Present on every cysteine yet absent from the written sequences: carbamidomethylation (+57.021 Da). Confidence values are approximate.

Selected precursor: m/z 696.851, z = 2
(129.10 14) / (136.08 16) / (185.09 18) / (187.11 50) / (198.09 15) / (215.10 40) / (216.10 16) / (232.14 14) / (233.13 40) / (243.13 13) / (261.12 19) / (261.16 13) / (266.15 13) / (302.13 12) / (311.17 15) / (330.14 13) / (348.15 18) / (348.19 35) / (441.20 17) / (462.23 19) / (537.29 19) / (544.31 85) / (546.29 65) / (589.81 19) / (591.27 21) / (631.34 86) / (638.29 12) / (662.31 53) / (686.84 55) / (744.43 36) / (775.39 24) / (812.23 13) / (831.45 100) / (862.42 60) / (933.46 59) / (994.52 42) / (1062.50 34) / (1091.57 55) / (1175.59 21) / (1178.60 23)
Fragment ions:
- 129.10: y1-H2O
- 136.08: imm(Y)
- 185.09: SP internal
- 187.11: a2
- 215.10: b2
- 233.13: PY-CO internal
- 261.12: PY internal
- 261.16: y2
- 302.13: b3
- 330.14: SPY-H2O internal
- 348.15: SPY internal
- 348.19: y3
- 537.29: y10-H2O(2+)
- 544.31: y5
- 546.29: y10(2+)
- 589.81: y11(2+)
- 631.34: y6
- 744.43: y7
- 831.45: y8
- 994.52: y9
- 1091.57: y10
- 1178.60: y11
Top hit: DVSPYSLSPVSNK
Probability correct: 0.90
PTMs: none
Chemical formula: C61H97N15O22
Calculated monoisotopic mass: 1391.6933 Da
Protein's organism: Homo sapiens
Observed mass: 1391.687 Da
Order not shown by the fragments: D1-V2, P9-V10, N12-K13

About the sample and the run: The sample analysed here came from Homo sapiens. Dissociation method: HCD.